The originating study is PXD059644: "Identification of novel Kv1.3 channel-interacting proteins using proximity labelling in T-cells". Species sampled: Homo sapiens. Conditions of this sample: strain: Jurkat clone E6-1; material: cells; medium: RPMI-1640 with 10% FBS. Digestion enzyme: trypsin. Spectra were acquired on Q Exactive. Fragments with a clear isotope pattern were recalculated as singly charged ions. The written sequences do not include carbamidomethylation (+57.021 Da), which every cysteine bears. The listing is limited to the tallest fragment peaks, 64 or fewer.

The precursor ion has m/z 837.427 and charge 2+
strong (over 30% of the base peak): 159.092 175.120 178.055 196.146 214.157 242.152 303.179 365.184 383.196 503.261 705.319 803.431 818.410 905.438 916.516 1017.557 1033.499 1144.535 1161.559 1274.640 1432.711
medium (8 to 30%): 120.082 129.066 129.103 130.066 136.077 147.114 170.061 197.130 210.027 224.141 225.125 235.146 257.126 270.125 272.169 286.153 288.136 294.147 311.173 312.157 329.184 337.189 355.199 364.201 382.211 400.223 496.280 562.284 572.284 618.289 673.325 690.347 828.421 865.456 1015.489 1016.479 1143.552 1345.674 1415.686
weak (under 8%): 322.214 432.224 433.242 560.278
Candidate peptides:
#1 AGSLAQEAAFYARYR | moderate, 80%
#2 AGLSAQEAAFYARYR | very low, 10%
The peaks leave doubt about the order of one residue pair.
Measured neutral mass: 1672.839 Da
Peak identities (best match): y1 (175.12), y10 (1274.64), y11 (1345.67), b2 (129.07), b4 (329.18), b5 (400.22), b4-H2O (311.17), b5-H2O (382.21), parent-H2O^2 (828.42), Imm-F (120.08), Imm-Y (136.08)